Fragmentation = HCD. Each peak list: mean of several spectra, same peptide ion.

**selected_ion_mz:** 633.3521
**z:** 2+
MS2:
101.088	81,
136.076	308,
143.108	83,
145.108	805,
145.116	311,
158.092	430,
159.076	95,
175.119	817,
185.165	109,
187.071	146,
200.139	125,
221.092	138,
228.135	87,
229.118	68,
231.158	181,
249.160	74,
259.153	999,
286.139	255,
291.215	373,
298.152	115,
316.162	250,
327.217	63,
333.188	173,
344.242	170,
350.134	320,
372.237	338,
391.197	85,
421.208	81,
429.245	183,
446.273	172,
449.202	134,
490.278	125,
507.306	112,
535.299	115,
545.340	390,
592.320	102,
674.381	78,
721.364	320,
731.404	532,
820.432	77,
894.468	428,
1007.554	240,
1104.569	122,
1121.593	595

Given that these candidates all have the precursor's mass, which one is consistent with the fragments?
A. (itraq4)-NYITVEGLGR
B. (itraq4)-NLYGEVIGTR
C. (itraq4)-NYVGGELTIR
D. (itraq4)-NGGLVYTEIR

B
Matched b and y ions: 5 for A, 14 for B, 3 for C and 4 for D.

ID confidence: 99%
Fragment annotation:
175.119: y1
333.188: y3
446.273: y4
545.340: y5
674.381: y6
731.404: y7
894.468: y8
1007.554: y9
259.153: b1
372.237: b2
535.299: b3
592.320: b4
721.364: b5
820.432: b6
158.092: y1-NH3
316.162: y3-NH3
429.245: y4-NH3
231.158: a1
344.242: a2
507.306: a3
159.076: int(GT)
187.071: int(GE)
221.092: int(YG)
229.118: int(EV)
286.139: int(GEV)
350.134: int(YGE)
449.202: int(YGEV)
136.076: imm Y
145.108: intact tag